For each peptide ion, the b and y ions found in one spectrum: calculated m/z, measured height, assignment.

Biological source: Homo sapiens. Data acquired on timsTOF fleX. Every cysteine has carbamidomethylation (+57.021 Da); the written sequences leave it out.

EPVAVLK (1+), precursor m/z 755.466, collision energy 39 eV
397.2082	100 (b4)
359.2653	93 (y3)
626.4236	81 (y6)
496.2766	60 (b5)
529.3708	52 (y5)
609.3607	49 (b6)
430.3024	48 (y4)

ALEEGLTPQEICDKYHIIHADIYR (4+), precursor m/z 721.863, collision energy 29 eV
443.2137	100 (b4)
444.2403	95 (y7^2)
852.4197	91 (y13^2)
887.4734	82 (y7)
714.3668	69 (b7)
1193.1046	68 (y19^2)
1221.6154	63 (y20^2)
1086.0387	57 (y17^2)
1136.5626	55 (y18^2)
637.3304	55 (y5)
613.3192	54 (b6)
314.1711	44 (b3)
973.4831	40 (y15^2)
1056.0275	40 (b18^2)
500.2351	36 (b5)
566.2933	20 (y4)
774.3893	10 (y6)
1137.6163	9 (y9)

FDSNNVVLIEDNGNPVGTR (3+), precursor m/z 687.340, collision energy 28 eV
529.3093	100 (y5)
776.3574	69 (b7)
677.2889	57 (b6)
889.4414	57 (b8)
1058.4861	57 (y10)
929.4435	49 (y9)
700.3737	46 (y7)
1171.5702	22 (y11)

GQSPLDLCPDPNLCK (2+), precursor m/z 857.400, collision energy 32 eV
843.4029	100 (y7)
483.2562	77 (b5)
1083.4775	74 (b10)
598.2831	33 (b6)
871.3978	30 (b8)

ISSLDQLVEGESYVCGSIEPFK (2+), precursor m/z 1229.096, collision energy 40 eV
520.2766	100 (y4)
1258.6161	89 (b12)
777.4141	88 (y7)
1036.5132	88 (y9)
633.3607	79 (y5)
516.2664	77 (b5)
720.3926	71 (y6)
757.4091	68 (b7)
1171.5841	61 (b11)
856.4775	56 (b8)
391.2340	46 (y3)
1286.6085	45 (y11)
644.3250	13 (b6)

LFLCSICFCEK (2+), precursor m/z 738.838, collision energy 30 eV
1041.4896	100 (b8)
436.1860	90 (y3)
743.2851	86 (y5)
374.2438	58 (b3)
534.2745	48 (b4)
583.2545	45 (y4)
1103.4319	42 (y8)
856.3692	39 (y6)
894.4212	38 (b7)
1330.5629	36 (b10)
261.1598	33 (b2)
621.3065	33 (b5)
943.4012	29 (y7)
1216.5159	27 (y9)
734.3906	20 (b6)

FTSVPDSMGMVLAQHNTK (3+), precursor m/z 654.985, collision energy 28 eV
764.8660	100 (y14^2)
857.9162	53 (y16^2)
362.2034	52 (y3)
814.4001	49 (y15^2)
908.4400	45 (y17^2)
615.3101	41 (y11^2)
658.8261	39 (y12^2)
549.7899	37 (y10^2)
336.1554	35 (b3)
435.2238	32 (b4)
716.3396	31 (y13^2)
858.3976	30 (b16^2)
811.4421	28 (y7)
647.3035	27 (b6)
908.9214	25 (b17^2)
910.5105	23 (y8)
499.2623	20 (y4)
627.3209	18 (y5)
698.3580	13 (y6)
734.3356	12 (b7)
1098.5724	5 (y10)
1229.6129	4 (y11)

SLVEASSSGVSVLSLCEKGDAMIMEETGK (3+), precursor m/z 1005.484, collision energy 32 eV
1049.4968	100 (y19^2)
300.1918	99 (b3)
799.8466	87 (y14^2)
500.2715	78 (b5)
1003.4910	72 (b20^2)
1293.6084	69 (y25^2)
429.2344	67 (b4)
1005.9809	66 (y18^2)
1099.0311	63 (y20^2)
694.3076	54 (y6)
1171.0579	54 (y22^2)
1214.5739	52 (y23^2)
761.3676	49 (b8)
587.3035	47 (b6)
719.8312	44 (y13^2)
1258.0898	42 (y24^2)
818.3890	40 (b9)
1104.5298	39 (b22^2)
938.4322	34 (y8)
917.4575	30 (b10)
674.3356	29 (b7)
1127.5419	22 (y21^2)
917.4667	9 (b18^2)

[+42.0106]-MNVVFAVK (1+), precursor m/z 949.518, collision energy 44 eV
704.3436	100 (b6)
288.1013	94 (b2)
464.2867	92 (y4)
387.1697	82 (b3)
486.2381	78 (b4)
776.4665	52 (y7)
633.3065	32 (b5)

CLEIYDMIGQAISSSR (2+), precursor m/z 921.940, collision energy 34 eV
1164.5677	100 (y11)
748.3948	97 (y7)
274.1220	91 (b2)
436.2150	83 (y4)
620.3362	80 (y6)
679.3120	71 (b5)
1095.4850	67 (b9)
403.1646	57 (b3)
805.4163	50 (y8)
918.5003	50 (y9)
349.1830	49 (y3)
1038.4635	48 (b8)
549.2991	43 (y5)
1440.7151	41 (y13)
1569.7577	40 (y14)
794.3389	30 (b6)
516.2487	28 (b4)
1327.6311	20 (y12)
1049.5408	19 (y10)
925.3794	10 (b7)

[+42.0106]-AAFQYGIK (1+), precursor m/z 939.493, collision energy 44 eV
480.2816	100 (y4)
460.2191	85 (b4)
680.3038	76 (b6)
826.4457	45 (y7)
793.3879	37 (b7)